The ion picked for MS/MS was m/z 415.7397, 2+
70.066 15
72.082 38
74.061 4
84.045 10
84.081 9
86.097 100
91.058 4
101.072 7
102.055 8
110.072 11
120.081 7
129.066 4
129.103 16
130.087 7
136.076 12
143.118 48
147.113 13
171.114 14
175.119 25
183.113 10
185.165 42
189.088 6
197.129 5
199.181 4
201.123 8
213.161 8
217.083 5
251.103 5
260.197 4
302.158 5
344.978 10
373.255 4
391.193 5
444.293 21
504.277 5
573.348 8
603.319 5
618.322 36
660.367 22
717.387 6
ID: LVNLSER, very likely
Modifications: none
Precursor error: -1.1 ppm
Termini: one end was not made by the enzyme
Annotation:
imm L/I 86.097
a2 185.165
imm V 72.082
y5 618.322
y1 175.119
internal LS-H2O 183.113
imm E-H2O 84.045
b2 213.161
imm E 102.055
internal LS 201.123
internal SE-CO 189.088
y6 717.387
internal SE 217.083
y3 391.193
y4 504.277

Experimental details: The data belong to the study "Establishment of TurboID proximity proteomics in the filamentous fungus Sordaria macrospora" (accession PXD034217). The specimen is from Sordaria macrospora. The study establishes TurboID-based proximity labeling (BioID) in the filamentous fungus Sordaria macrospora, using the STRIPAK complex interactor SCI1 as bait. Four biological replicates of a deletion strain complemented with SCI1-TurboID and four of a control strain expressing free TurboID were biotin-boosted, and biotinylated proteins were affinity-enriched and quantified label-free. Conditions of this sample: material: mycelium; medium: Sordaria Westergaard's medium with 50 nM biotin and 40 mg/L arginine; time: 4 days growth; treatment: biotin boost 10 µM, 30 min; extract: biotin affinity purification (Strep-Tactin). The proteins had been digested by trypsin. The mass spectrometer used for acquisition was Q Exactive HF. Processing: isotope clusters collapsed and converted to charge 1; other peaks left as measured.